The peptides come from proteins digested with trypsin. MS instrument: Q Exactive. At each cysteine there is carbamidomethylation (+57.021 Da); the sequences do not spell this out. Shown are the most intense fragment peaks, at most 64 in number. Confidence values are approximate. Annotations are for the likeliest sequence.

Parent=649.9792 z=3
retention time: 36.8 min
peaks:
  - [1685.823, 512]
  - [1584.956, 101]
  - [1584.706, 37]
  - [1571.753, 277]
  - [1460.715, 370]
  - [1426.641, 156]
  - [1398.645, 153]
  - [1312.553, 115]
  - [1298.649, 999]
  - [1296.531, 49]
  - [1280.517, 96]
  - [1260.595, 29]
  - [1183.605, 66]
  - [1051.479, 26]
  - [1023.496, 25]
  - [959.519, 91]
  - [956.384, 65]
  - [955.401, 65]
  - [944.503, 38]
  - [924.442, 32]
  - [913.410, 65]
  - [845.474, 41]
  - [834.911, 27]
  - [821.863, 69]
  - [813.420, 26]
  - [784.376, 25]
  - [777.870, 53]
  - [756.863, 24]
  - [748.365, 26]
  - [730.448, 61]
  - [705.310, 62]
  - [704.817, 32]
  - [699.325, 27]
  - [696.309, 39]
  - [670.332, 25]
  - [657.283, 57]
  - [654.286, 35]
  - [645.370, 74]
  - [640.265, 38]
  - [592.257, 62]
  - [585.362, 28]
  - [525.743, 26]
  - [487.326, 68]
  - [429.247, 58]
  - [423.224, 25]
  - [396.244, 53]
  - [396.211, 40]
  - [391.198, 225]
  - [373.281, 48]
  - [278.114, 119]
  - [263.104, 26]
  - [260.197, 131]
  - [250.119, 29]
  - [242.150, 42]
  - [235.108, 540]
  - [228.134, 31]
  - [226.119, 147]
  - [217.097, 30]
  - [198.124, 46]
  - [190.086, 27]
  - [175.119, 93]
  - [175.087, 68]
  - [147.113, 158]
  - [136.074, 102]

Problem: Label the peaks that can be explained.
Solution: imm. Y 136.074 | y1 147.113 | a2 235.108 | y2 260.197 | b2 263.104 | y3 373.281 | y4 487.326 | y6 730.448 | y14-17^2 834.911 | y7 845.474 | y8 959.519 | y10 1183.605 | y12 1460.715 | y13-17 1571.753 | y14 1685.823

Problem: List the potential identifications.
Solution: DFPQYNSHNDKDNLIK
Chance of being right: 0.99